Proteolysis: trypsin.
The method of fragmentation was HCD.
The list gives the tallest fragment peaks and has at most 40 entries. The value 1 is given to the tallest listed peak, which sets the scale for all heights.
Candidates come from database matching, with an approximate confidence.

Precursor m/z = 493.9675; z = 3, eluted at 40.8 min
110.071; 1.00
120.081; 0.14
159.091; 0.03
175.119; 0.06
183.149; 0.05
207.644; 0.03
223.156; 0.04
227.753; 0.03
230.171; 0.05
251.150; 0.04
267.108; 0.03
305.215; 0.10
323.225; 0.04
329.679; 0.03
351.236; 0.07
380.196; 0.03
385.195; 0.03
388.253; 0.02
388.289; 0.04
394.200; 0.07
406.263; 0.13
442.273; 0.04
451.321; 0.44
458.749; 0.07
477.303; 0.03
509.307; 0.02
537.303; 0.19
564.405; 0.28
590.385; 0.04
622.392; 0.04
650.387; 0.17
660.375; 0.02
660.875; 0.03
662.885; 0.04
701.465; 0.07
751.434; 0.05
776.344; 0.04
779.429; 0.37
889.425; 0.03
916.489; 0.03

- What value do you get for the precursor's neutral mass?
  Result 1478.881 Da; calc: (m/z − 1.00728) × 3.

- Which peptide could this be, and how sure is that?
    (tmtpro)-TMLEHLK(tmtpro) [near certain]

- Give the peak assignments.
  y1 451.321
y2 564.405
y3 701.465
y3^2+ 351.236
b1 406.263
b2 537.303
b3 650.387
b4 779.429
b5 916.489
b5^2+ 458.749
a2 509.307
a3 622.392
a4 751.434
internal HL-CO 223.156
internal HL 251.150
internal EH 267.108
internal LEH 380.196
H immonium 110.071
tag ion 305.215

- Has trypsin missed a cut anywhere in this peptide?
  No missed sites.

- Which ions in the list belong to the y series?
  y1, y2 and y3.

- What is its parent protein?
  Zinc finger protein 687 (ZNF687, Q8N1G0), residues 872 to 878.